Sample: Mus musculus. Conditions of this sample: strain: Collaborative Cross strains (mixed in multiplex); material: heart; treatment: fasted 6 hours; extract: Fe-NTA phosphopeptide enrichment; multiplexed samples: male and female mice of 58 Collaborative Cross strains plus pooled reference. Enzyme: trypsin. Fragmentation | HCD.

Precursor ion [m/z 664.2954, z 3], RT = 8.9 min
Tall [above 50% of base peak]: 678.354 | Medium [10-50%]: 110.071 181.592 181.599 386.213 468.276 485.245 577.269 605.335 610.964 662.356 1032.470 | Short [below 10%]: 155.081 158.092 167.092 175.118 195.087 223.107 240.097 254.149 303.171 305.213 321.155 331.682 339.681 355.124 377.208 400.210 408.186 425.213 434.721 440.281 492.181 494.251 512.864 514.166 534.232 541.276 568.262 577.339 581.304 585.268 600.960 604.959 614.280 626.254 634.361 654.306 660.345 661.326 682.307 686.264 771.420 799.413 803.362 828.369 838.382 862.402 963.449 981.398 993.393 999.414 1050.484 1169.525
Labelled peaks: 175.118: y1+ | 425.213: y3+ | 468.276: b1+ | 605.335: b2+ | 303.171: b2++ | 662.356: b3+ | 331.682: b3++ | 799.413: b4+ | 400.210: b4++ | 158.092: y1-NH3+ | 321.155: y2-NH3+ | 408.186: y3-NH3+ | 434.721: b5-H3PO4++ | 440.281: a1+ | 577.339: a2+ | 634.361: a3+ | 771.420: a4+ | 110.071: imm(H) | 305.213: whole tag
What it could be:
- (tmtpro)-YHGHS(ph)MSDPGISYR - 90%
- (tmtpro)-YHGHSMS(ph)DPGISYR - 5%
Mods: a TMTpro tag on the N-terminus and phosphorylation on S5; Explained intensity: 28%; Bonds covered: 6 of 13; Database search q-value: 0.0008; Taxon: Mus musculus; Measured neutral mass: 1989.864 Da